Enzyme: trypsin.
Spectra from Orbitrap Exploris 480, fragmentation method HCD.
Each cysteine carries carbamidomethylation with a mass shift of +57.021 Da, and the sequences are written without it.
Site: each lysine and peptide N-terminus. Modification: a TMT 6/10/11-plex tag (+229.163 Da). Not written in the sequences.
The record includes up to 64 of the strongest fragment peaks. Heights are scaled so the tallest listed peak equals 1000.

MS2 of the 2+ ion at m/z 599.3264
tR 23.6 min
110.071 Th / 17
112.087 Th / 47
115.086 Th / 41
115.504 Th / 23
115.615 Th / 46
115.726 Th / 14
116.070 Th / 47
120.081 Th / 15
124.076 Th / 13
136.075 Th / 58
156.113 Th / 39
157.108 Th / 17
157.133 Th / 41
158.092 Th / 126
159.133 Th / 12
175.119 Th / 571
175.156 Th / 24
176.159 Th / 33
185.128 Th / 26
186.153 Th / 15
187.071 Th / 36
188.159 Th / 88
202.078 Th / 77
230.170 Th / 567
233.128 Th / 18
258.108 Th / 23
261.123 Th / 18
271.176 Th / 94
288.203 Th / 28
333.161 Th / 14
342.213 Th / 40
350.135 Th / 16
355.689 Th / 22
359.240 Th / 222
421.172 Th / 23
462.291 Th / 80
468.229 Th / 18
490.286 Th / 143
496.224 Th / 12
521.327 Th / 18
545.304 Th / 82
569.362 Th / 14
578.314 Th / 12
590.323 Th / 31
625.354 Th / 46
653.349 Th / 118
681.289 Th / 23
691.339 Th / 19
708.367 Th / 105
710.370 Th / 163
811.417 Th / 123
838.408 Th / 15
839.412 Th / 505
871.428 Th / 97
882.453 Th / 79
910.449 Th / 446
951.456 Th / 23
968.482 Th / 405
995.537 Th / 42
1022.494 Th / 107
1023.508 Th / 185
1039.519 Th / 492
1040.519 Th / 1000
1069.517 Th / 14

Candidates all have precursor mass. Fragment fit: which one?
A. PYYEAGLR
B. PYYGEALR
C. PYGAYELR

The answer is B.

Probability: 99%
Peak annotations: 175.119 = y1, 230.170 = cleaved tag, 839.412 = b5, 910.449 = b6, 359.240 = y3, 710.370 = b4, 490.286 = b2, 158.092 = y1-NH3, 811.417 = a5, 653.349 = b3, 708.367 = y6, 871.428 = y7, 271.176 = y2-NH3, 545.304 = y5, 462.291 = a2, 882.453 = a6, 136.075 = imm(Y), 112.087 = imm(R-NH3), 625.354 = a3, 157.133 = internal AL-CO, 342.213 = y3-NH3, 187.071 = internal GE, 590.323 = precursor-H2O 2+, 288.203 = y2, 185.128 = internal AL, 421.172 = internal YGEA, 258.108 = internal GEA, 691.339 = y6-NH3, 157.108 = y1-H2O, 350.135 = internal YGE